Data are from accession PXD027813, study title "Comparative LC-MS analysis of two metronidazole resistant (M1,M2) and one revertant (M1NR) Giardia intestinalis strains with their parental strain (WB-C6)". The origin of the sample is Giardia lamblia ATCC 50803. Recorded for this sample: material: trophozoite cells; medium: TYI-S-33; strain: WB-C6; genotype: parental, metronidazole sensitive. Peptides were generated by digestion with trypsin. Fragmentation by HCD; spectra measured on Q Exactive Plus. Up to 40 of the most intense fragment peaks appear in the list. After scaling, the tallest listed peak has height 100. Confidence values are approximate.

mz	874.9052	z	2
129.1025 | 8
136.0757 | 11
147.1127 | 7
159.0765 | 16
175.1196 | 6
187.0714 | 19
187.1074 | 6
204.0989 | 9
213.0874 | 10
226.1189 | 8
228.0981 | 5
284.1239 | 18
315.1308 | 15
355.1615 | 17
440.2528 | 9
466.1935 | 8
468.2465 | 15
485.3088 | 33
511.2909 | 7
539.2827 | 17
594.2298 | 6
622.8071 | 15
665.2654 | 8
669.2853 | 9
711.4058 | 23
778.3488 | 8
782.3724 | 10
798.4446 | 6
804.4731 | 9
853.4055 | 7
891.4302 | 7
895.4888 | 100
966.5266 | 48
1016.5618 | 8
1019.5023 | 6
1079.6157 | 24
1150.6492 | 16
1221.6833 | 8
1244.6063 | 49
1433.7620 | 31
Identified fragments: 175.1196 (y1), 187.1074 (b2), 594.2298 (y5), 622.8071 (y12(2+)), 665.2654 (y6), 778.3488 (y7), 891.4302 (y8), 1019.5023 (y9), 1244.6063 (y12)
Peptide candidates:
* SVSC[Carbamidomethyl]APGAQILAC[Carbamidomethyl]SDGR | very high, 99%
Elemental formula: C69H117N23O26S2 | Error: -1.3 ppm | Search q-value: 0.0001 | Protein: G beta-like protein GBL (GL50803_0017353, A0A644F6K5) | Residues: 169-185 | Neutral mass: 1747.796 Da